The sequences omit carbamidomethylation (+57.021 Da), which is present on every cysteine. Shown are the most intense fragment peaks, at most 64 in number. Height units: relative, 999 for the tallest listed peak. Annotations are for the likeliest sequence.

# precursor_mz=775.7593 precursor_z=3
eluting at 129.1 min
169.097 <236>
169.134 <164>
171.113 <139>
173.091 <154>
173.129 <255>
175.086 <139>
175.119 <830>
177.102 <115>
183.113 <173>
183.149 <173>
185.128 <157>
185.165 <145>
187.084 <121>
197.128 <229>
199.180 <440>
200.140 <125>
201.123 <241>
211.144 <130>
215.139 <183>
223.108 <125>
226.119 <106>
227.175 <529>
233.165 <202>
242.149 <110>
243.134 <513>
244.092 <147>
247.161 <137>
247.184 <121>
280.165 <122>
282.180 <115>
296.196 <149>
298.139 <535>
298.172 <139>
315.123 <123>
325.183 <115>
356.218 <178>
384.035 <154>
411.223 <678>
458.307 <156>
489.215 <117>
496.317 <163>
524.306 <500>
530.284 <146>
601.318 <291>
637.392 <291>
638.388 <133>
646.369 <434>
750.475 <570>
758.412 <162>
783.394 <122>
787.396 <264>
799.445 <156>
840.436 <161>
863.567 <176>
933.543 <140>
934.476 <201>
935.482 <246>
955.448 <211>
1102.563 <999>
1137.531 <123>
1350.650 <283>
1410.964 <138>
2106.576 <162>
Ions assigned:
175.119  y1
183.149  a2
211.144  b2
282.180  b3
298.139  internal PAE
356.218  internal ELL
411.223  b4
496.317  a5
524.306  b5
530.284  y4
601.318  y5
637.392  b6
750.475  b7
787.396  y6
863.567  b8
934.476  y7
1102.563  y9
Peptide: LPAELLLLLSCPAFWAHFAR, 99%
Formula: C112H169N27O25S | Backbone bonds with an ion: 13 of 19 | From protein: Peroxisomal leader peptide-processing protease (TYSND1, Q2T9J0) | Taxon: Homo sapiens

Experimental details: The sample comes from Homo sapiens. Recorded for this sample: strain: RT-112; material: cultured cells; genotype: empty vector control; health: urothelial carcinoma; medium: DMEM GlutaMAX with 10% fetal calf serum. The digest was prepared with trypsin. Setup: Q Exactive, HCD.